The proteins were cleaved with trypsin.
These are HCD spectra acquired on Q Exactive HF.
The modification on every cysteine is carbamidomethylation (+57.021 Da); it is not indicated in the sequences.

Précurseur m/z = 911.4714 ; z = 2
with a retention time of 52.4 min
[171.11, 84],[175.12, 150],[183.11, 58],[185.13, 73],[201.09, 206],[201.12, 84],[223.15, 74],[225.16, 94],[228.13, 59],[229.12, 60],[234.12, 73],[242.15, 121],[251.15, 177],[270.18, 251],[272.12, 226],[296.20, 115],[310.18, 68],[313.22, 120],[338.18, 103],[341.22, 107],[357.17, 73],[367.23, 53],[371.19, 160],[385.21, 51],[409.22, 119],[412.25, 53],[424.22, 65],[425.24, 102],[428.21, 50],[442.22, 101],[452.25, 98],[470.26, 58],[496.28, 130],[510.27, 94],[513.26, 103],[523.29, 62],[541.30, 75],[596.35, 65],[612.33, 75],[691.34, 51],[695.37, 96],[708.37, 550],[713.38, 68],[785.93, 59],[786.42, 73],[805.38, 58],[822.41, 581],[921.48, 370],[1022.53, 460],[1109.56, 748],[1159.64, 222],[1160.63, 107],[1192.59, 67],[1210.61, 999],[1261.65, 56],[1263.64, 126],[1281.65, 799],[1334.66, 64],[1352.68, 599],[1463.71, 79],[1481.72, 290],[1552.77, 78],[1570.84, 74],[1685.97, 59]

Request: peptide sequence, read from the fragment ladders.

Since the precursor at m/z 911.4714 has charge 2+, its neutral mass is 1820.928 Da.

The y ladder begins at 19.018 (water plus a proton) and is read from the C-terminus:
y1 175.12: +156.10 = R
y2 338.18: +163.06 = Y
y3 409.22: +71.04 = A
y4 510.27: +101.05 = T
y6 708.37: +198.10 = a gap (could be P + T, in either order)
y7 822.41: +114.04 = N
y8 921.48: +99.07 = V
y9 1022.53: +101.05 = T
y10 1109.56: +87.03 = S
y11 1210.61: +101.05 = T
y12 1281.65: +71.04 = A
y13 1352.68: +71.03 = A
y14 1481.72: +129.04 = E
y15 1552.77: +71.05 = A
Spacing between the final y ion and MH+: 269.17 = a gap (could be L/I + R, in either order)

Reading from the N-terminal end, the b series starts at a proton (1.007):
b(n) 270.18: +269.17 = a gap (could be L/I + R, in either order)
b(n) 341.22: +71.04 = A
b(n) 470.26: +129.04 = E
b(n) 541.30: +71.04 = A
b(n) 612.33: +71.03 = A

Reading, N- to C-terminus: (269.17 Da)AEAATSTVN(198.10 Da)TAYR (unresolved stretches are given as masses).

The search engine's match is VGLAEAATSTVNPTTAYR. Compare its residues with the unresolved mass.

Gap 269.17 -> VGL (269.174)
Gap 198.10 -> PT (198.100)
The peptide's calculated mass is 1820.927 Da.

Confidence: 99%
Peak assignments: 175.12 y1; 338.18 y2; 409.22 y3; 510.27 y4; 708.37 y6; 822.41 y7; 921.48 y8; 1022.53 y9; 1109.56 y10; 1210.61 y11; 1281.65 y12; 1352.68 y13; 1481.72 y14; 1552.77 y15; 270.18 b3; 341.22 b4; 470.26 b5; 541.30 b6; 612.33 b7; 691.34 y6-NH3; 805.38 y7-NH3; 1192.59 y11-H2O; 1263.64 y12-H2O; 1334.66 y13-H2O; 1463.71 y14-H2O; 452.25 b5-H2O; 523.29 b6-H2O; 695.37 b8-H2O; 313.22 a4; 171.11 int GL; 183.11 int TV-H2O; 185.13 int LA; 201.09 int AE; 201.12 int TV; 242.15 int GLA; 272.12 int AEA; 371.19 int GLAE; 385.21 int LAEA